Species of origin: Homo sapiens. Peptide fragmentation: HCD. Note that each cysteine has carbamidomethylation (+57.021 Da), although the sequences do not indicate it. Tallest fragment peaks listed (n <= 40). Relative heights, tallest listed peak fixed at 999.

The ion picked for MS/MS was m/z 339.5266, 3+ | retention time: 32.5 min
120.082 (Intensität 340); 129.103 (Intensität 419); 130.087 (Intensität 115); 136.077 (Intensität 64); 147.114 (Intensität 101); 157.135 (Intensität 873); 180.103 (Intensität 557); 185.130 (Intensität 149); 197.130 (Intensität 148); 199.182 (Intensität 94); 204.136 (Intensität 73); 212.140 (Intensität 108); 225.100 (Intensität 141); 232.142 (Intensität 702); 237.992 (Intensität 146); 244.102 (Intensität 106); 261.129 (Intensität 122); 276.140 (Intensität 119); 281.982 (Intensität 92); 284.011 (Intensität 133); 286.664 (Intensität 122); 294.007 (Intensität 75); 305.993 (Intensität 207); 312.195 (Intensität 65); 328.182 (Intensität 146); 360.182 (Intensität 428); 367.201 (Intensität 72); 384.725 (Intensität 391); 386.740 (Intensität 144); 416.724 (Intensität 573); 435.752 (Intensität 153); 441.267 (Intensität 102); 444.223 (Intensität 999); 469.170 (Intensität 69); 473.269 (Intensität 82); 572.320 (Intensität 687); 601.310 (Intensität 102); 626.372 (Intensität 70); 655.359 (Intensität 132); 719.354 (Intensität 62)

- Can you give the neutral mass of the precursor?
  The neutral mass is 1015.558 Da, from (m/z − 1.00728) × 3.

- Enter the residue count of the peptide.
  Peptide length = 9 residues.

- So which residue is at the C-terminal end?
  R = arginine.

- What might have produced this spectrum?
    ALLM[Oxidation]KPDGR	0.99

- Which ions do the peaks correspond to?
  232.14,y2
444.22,y4
572.32,y5
286.66,y5^2
719.35,y6
360.18,y6^2
416.72,y7^2
473.27,y8^2
185.13,b2
655.36,y6-CH4SO
328.18,y6-CH4SO^2
384.73,y7-CH4SO^2
441.27,y8-CH4SO^2
157.14,a2
261.13,int. LM[Oxidation]
276.14,int. M[Oxidation]K

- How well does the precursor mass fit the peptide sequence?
  Theoretical m/z = 339.5234, thus error = +9.3 ppm.

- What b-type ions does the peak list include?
  b2.